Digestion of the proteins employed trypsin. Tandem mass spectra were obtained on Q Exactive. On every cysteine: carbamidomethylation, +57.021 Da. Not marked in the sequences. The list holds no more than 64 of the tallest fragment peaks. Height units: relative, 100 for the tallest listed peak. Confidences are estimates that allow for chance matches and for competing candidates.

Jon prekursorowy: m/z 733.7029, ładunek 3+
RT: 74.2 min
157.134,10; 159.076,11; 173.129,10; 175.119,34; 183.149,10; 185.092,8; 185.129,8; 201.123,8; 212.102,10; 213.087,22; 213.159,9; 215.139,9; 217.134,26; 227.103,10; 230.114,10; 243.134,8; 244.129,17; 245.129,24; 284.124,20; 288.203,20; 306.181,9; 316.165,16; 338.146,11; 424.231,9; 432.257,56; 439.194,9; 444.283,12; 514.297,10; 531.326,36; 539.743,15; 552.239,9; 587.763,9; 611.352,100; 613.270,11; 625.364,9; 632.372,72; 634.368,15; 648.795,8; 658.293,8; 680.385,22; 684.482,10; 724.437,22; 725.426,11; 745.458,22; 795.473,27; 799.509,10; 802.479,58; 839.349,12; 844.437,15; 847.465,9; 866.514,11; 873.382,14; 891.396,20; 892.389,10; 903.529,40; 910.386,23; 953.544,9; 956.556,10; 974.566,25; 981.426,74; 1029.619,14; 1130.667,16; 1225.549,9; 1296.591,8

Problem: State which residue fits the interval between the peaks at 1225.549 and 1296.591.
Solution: It works out to 71.042, which fits alanine (A) (residue mass 71.037).

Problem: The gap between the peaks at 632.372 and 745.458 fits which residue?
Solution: Here the gap is 113.086, a match for leucine or isoleucine (L/I) with its residue mass of 113.084.

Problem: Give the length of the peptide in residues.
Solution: Residues: 22.

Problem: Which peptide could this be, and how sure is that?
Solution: GSADELHEAAPFATGLTVGSLR - 99%

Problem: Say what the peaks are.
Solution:
int. SA: 159.076
int. TV-CO: 173.129
y1: 175.119
int. TV: 201.123
int. ATG-H2O: 212.102
int. LT: 215.139
int. PF-CO: 217.134
int. ATG: 230.114
int. EL: 243.134
int. VGS: 244.129
int. PF: 245.129
y2: 288.203
int. APF: 316.165
int. HEA: 338.146
y4: 432.257
y5-NH3: 514.297
y5: 531.326
b11++: 539.743
y6: 632.372
b13++: 648.795
y7: 745.458
y8: 802.479
b8: 839.349
b9-H2O: 892.389
y9: 903.529
b9: 910.386
y10-H2O: 956.556
y10: 974.566
b10: 981.426
b12: 1225.549
b13: 1296.591

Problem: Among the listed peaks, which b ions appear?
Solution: b8, b9, b10, b11, b12 and b13.